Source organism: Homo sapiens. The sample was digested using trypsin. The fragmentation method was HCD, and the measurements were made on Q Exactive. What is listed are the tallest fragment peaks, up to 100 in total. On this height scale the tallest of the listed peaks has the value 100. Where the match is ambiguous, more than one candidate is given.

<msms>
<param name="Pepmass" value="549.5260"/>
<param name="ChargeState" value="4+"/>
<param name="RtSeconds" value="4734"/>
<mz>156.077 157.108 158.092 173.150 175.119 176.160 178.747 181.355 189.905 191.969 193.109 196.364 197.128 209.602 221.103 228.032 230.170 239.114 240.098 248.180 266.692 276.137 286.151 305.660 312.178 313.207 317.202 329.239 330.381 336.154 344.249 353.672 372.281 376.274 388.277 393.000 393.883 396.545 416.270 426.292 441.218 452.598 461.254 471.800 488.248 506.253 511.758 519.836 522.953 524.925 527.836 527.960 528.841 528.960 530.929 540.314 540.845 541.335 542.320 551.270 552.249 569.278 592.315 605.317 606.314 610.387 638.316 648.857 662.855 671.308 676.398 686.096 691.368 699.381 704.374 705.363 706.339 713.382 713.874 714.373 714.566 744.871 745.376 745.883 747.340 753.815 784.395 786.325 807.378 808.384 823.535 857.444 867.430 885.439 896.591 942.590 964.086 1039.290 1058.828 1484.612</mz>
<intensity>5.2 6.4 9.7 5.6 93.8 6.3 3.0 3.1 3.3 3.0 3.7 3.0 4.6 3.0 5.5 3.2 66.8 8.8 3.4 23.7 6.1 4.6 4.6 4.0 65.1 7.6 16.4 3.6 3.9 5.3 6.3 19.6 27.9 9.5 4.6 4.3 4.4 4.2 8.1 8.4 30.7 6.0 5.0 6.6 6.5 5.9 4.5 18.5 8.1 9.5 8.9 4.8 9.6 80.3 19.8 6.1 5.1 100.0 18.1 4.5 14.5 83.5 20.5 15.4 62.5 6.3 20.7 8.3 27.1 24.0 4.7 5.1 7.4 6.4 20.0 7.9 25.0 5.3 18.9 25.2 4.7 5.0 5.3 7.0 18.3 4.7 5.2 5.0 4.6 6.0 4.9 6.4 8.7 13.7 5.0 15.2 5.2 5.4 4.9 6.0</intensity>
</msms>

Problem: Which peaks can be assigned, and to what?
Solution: y1 +R (175.12), y2 +H (312.18), y3 +E (441.22), y4 +Q (569.28), y5 +H (706.34), y5(2+) (353.67), y6 +T (807.38), y12(3+) (530.93), b3 +[TMT6plex]-M[Oxidation]ID (605.32), b8(2+) (638.32), b10(2+) +LT (745.38), y1-H2O (157.11), y1-NH3 (158.09), y4-H2O (551.27), y4-NH3 (552.25), y4-H2O(2+) (276.14), b2-CH4SO (426.29), cleaved tag (230.17), b10(2+) iso1 (745.88)

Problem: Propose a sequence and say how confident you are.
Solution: [TMT6plex]-M[Oxidation]IDERQQELTHQEHR
Confidence: 0.99

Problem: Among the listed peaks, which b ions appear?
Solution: b3, b8 and b10.

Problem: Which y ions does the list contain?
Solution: y1, y2, y3, y4, y5, y6 and y12.

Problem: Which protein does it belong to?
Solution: Vinculin (VCL, P18206), residues 174 to 188.